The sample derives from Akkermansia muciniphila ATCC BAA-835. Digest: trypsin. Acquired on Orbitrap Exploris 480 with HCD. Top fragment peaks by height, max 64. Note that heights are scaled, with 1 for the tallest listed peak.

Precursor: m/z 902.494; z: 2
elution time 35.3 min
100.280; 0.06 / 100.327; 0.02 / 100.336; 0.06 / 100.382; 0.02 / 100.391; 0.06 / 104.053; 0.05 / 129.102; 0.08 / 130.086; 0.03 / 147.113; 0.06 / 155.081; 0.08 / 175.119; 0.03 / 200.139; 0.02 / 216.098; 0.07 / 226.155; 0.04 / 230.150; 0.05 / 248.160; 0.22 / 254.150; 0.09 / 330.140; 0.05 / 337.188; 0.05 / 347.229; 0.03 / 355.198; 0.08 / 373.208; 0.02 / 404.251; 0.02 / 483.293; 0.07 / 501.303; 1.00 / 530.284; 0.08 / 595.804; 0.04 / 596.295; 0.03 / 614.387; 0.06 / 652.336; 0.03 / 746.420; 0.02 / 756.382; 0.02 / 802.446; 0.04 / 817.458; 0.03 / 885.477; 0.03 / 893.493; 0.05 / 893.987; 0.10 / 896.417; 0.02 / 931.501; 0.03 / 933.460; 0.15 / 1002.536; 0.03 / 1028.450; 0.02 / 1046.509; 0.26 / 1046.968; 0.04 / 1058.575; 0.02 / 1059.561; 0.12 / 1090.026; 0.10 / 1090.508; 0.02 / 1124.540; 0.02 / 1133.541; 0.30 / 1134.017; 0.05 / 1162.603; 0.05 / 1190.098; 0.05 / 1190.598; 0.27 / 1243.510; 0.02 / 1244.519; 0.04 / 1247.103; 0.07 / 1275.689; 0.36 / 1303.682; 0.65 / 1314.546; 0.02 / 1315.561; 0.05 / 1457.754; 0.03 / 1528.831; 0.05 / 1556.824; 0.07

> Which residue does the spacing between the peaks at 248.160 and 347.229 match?
The match is valine (V): gap 99.069, residue mass 99.068.

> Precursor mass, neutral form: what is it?
A neutral mass of 1802.973 Da follows from (m/z − 1.00728) × 2.

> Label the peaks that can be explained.
147.113,y1 +K
248.160,y2 +T
347.229,y3 +V
404.251,y4 +G
501.303,y5 +P
614.387,y6 +I
802.446,y8 +GM
1058.575,y11 +ANA
746.420,b6
817.458,b7 +A
931.501,b8 +N
1002.536,b9 +A
1059.561,b10 +G
530.284,b10++
1190.598,b11 +M
595.804,b11++
1303.682,b12 +I
1457.754,b14 +PG
1556.824,b15 +V
129.102,y1-H2O
130.086,y1-NH3
230.150,y2-H2O
483.293,y5-H2O
1162.603,a11
1275.689,a12
1528.831,a15
893.493,precursor-H2O++
893.987,precursor-NH3++
155.081,int. PG
254.150,int. PGV
355.198,int. PGVT
104.053,imm(M)

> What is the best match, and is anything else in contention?
- ISFRELANAGMIPGVTK (99%)